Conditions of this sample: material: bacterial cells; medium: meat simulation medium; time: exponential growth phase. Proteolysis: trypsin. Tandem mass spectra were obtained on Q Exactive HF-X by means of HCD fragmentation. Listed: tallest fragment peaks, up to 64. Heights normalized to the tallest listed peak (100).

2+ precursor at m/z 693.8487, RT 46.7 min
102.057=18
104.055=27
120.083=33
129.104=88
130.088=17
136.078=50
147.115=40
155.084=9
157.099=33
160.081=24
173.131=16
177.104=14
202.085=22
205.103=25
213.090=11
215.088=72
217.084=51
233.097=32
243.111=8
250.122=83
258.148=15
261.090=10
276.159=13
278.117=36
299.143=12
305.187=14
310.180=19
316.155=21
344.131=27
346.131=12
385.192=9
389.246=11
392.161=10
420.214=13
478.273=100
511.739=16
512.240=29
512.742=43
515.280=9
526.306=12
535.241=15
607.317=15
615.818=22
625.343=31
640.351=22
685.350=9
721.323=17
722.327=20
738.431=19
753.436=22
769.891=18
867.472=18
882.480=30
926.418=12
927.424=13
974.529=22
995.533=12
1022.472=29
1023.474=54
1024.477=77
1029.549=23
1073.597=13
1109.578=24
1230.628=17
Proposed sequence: NYNQELFPAYK
ID confidence: 99%
Monoisotopic mass: 1385.6616 Da
Precursor error: +15.3 ppm
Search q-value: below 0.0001
Neutral mass: 1385.683 Da
Residues the ladder does not order: N1-Y2, P8-A9
Peak annotations:
102.057=18 [imm. E]
104.055=27 [unassigned]
120.083=33 [imm. F]
129.104=88 [y1-H2O]
130.088=17 [y1-NH3]
136.078=50 [imm. Y]
147.115=40 [y1]
155.084=9 [unassigned]
157.099=33 [unassigned]
160.081=24 [unassigned]
173.131=16 [unassigned]
177.104=14 [unassigned]
202.085=22 [unassigned]
205.103=25 [unassigned]
213.090=11 [unassigned]
215.088=72 [unassigned]
217.084=51 [unassigned]
233.097=32 [unassigned]
243.111=8 [unassigned]
250.122=83 [a2]
258.148=15 [unassigned]
261.090=10 [b2-NH3]
276.159=13 [unassigned]
278.117=36 [b2]
299.143=12 [unassigned]
305.187=14 [unassigned]
310.180=19 [y2]
316.155=21 [unassigned]
344.131=27 [unassigned]
346.131=12 [unassigned]
385.192=9 [unassigned]
389.246=11 [unassigned]
392.161=10 [b3]
420.214=13 [unassigned]
478.273=100 [y4]
511.739=16 [unassigned]
512.240=29 [unassigned]
512.742=43 [unassigned]
515.280=9 [unassigned]
526.306=12 [unassigned]
535.241=15 [unassigned]
607.317=15 [unassigned]
615.818=22 [unassigned]
625.343=31 [y5]
640.351=22 [unassigned]
685.350=9 [unassigned]
721.323=17 [unassigned]
722.327=20 [unassigned]
738.431=19 [y6]
753.436=22 [unassigned]
769.891=18 [unassigned]
867.472=18 [y7]
882.480=30 [unassigned]
926.418=12 [unassigned]
927.424=13 [unassigned]
974.529=22 [unassigned]
995.533=12 [y8]
1022.472=29 [unassigned]
1023.474=54 [unassigned]
1024.477=77 [unassigned]
1029.549=23 [unassigned]
1073.597=13 [unassigned]
1109.578=24 [y9]
1230.628=17 [unassigned]
Probably co-isolated: MTEPGFWDDGTK, charge 2, m/z 692.31; its peaks: b2 = 233.097 | y3 = 305.187 | y4 = 420.214 | y5 = 535.241 | y6 = 721.323 | y9 = 1022.472